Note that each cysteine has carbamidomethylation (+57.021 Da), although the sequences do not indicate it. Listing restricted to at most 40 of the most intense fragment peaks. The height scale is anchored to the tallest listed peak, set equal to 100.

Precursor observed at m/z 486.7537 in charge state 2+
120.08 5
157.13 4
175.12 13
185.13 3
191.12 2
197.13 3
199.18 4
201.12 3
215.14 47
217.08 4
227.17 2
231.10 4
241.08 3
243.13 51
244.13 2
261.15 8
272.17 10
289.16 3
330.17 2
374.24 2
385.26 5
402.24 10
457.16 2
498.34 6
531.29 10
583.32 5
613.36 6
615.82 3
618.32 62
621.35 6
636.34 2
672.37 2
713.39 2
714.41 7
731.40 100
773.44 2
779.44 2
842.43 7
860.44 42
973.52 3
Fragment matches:
* 175.12 = y(1) +R
* 272.17 = y(2) +P
* 385.26 = y(3) +L
* 498.34 = y(4) +L
* 613.36 = y(5) +D
* 714.41 = y(6) +T
* 241.08 = b(2)-18
* 457.16 = b(4)-18
* 231.10 = a(2)
Ranking:
- EETDLLPR, probability 90%
Mods: none
Elemental formula: C41H69N11O16
Explained intensity: 12%
Source protein: Putative exosome complex component RRP41 (exos-4.1, Q17533)
Residues whose order the peaks leave open: none

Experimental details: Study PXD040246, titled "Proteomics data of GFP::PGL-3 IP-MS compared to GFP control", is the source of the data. This sample is of Caenorhabditis elegans origin. Experimental condition: material: embryos; treatment: heat stress (26 °C); extract: GFP-Trap immunoprecipitation. Protease: trypsin. Which instrument and fragmentation? Orbitrap Exploris 480 and HCD.